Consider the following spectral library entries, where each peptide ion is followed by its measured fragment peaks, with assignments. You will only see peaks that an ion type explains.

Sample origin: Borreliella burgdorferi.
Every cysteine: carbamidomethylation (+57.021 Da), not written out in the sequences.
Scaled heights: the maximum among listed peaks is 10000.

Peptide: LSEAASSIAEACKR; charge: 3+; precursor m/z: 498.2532
-----
734.363,10000 y6
1021.512,5122 y9
934.479,3906 y8
663.325,3550 y5
690.334,2922 y13++
847.447,2822 y7
534.283,2803 y4
173.129,2646 a2
511.260,2245 y9++
217.082,2190 int SE
288.119,2173 int SEA
1092.547,2145 y10
546.778,1812 y10++
201.123,1801 b2
582.297,1710 y11++
102.055,1400 immonium E
175.119,1292 y1
646.819,1155 y12++
1163.586,907 y11
183.113,859 b2-H2O
312.156,851 b3-H2O
637.812,848 y12-H2O++
189.087,825 int SE-CO
359.157,800 int SEAA
467.744,790 y8++
463.244,766 y3
201.087,693 int EA
143.082,622 int AA
173.092,607 int EA-CO
199.071,539 int SE-H2O
230.114,527 int AAS
424.227,524 y7++
115.087,424 int AA-CO
628.294,421 b7-H2O
-----
Estimated confidence: high

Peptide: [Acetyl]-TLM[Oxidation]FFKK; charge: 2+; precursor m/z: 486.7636
-----
86.096,10000 immonium L/I
129.102,4736 y1-H2O
120.081,3357 immonium F
569.346,2729 y4
275.208,1820 y2
147.113,1600 y1
276.171,1572 int FK
84.081,1395 immonium K-NH3
422.277,1276 y3
404.182,1113 b3
130.086,993 y1-NH3
386.172,437 b3-H2O
257.197,405 y2-H2O
477.761,381 precursor-H2O++
267.149,335 int FF-CO
533.242,254 b4-H2O
551.249,252 b4
101.107,218 immonium K
258.181,175 y2-NH3
376.187,169 a3
680.312,162 b5-H2O
285.176,161 y4++
295.145,123 int FF
423.236,122 int FFK
404.263,118 y3-H2O
551.335,110 y4-H2O
-----
Estimated confidence: high

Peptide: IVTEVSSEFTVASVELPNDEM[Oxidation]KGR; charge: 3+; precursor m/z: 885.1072
-----
185.164,10000 a2
962.431,9869 y8
898.432,6327 y8-CH4SO
213.159,6046 b2
231.097,4798 int TE
1390.650,4648 y12
1461.688,4538 y13
1204.552,4071 y10
1397.685,3926 y13-CH4SO
1245.635,3630 b12-H2O
1075.515,3415 y9
1140.559,3222 y10-CH4SO
1326.657,2978 y12-CH4SO
203.102,2526 int TE-CO
120.081,2201 immonium F
1303.621,2044 y11
201.123,1841 int VT
330.165,1819 int VTE
1011.516,1626 y9-CH4SO
312.154,1562 int VTE-H2O
636.309,1560 y5
443.248,1470 b4
314.206,1436 b3
175.118,1343 y1
1221.077,1314 y22++
1560.758,1311 y14
1239.618,1246 y11-CH4SO
425.237,1225 b4-H2O
1496.769,977 y14-CH4SO
296.196,972 b3-H2O
258.144,904 int VAS
-----
Estimated confidence: high

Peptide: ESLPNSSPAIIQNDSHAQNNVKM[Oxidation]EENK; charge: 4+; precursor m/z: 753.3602
-----
1149.056,10000 y20++ 13C
199.071,9314 b2-H2O
129.102,8735 y1-H2O
942.915,8127 y16-NH3++
1007.970,7756 y17++
217.082,7305 b2
1117.056,6826 y20-CH4SO++ 13C
299.136,6808 int PNS
312.156,6612 b3-H2O
976.472,6029 y17-CH4SO++ 13C
1148.556,5958 y20++
282.181,5890 int PAI
887.397,4635 y15++
1065.016,4557 y18++ 13C
951.929,4178 y16++ 13C
1100.534,4171 y19++ 13C
766.039,4167 y20+++
554.257,3796 int PNSSPA
794.375,3721 y6
261.156,3695 y2
1116.557,3692 y20-CH4SO++
975.967,3649 y17-CH4SO++
147.113,3472 y1
110.071,3234 immonium H
256.129,3149 int SPA
1064.508,3134 y18++
189.087,3066 a2
386.169,3052 int PNSS
666.278,2915 y5
1320.621,2836 y11
730.372,2823 y6-CH4SO
951.431,2820 y16++
602.280,2748 y5-CH4SO
855.400,2722 y15-CH4SO++
519.241,2689 y4
1100.031,2530 y19++
772.861,2425 y13++
1256.624,2266 y11-CH4SO
281.125,2219 int PNS-H2O
999.465,2102 y17-NH3++
894.420,2060 y24+++
395.265,2053 int PAII
-----
Estimated confidence: high